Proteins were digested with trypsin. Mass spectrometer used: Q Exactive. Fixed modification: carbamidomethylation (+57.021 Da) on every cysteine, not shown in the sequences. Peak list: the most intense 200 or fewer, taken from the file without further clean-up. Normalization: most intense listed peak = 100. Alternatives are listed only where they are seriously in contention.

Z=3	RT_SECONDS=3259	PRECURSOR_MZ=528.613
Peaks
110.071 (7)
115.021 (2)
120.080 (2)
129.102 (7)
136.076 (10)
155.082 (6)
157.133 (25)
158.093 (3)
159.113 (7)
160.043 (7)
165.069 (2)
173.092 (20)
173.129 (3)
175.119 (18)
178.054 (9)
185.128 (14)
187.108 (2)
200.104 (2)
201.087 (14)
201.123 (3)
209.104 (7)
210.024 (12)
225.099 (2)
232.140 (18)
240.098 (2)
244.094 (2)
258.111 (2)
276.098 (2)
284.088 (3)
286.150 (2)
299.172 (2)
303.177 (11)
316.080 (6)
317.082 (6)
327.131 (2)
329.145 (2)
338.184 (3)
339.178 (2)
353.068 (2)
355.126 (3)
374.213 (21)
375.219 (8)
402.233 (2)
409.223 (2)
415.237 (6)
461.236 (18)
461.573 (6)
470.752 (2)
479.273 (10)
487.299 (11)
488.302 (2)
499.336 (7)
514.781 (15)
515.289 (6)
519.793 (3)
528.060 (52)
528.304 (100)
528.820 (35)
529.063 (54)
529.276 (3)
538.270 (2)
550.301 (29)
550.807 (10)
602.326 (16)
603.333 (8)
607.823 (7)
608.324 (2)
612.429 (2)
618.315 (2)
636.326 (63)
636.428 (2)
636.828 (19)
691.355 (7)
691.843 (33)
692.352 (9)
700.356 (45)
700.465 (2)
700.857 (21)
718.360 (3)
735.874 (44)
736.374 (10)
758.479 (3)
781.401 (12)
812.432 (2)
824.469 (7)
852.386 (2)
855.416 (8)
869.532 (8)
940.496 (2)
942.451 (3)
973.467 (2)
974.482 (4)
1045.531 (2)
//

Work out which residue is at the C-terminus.
Arginine, R.

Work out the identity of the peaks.
- 175.119: y(1)
- 415.237: y(7)++
- 514.781: y(9)++
- 550.301: y(10)++
- 607.823: y(11)++
- 636.326: y(12)++
- 700.356: y(13)++
- 735.874: y(14)++
- 185.128: b(2)
- 158.093: y(1)-NH3
- 812.432: y(7)-NH3
- 940.496: y(8)-NH3
- 470.752: y(8)-NH3++
- 691.355: y(13)-H2O++
- 691.843: y(13)-NH3++
- 157.133: a(2)
- 173.092: AE-CO internal
- 200.104: AQ internal
- 201.087: AE internal
- 240.098: EQ-H2O internal
- 244.094: GDA internal
- 258.111: EQ internal
- 299.172: QVA internal
- 329.145: QAE internal
- 550.807: y(10)++ iso1
- 608.324: y(11)++ iso1
- 636.828: y(12)++ iso1
- 700.857: y(13)++ iso1
- 736.374: y(14)++ iso1

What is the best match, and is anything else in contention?
LAQGDAAQAEQVARR (99%)

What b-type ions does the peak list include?
b2.

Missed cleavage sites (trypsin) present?
The missed-cleavage count is 1, with no cut after R14.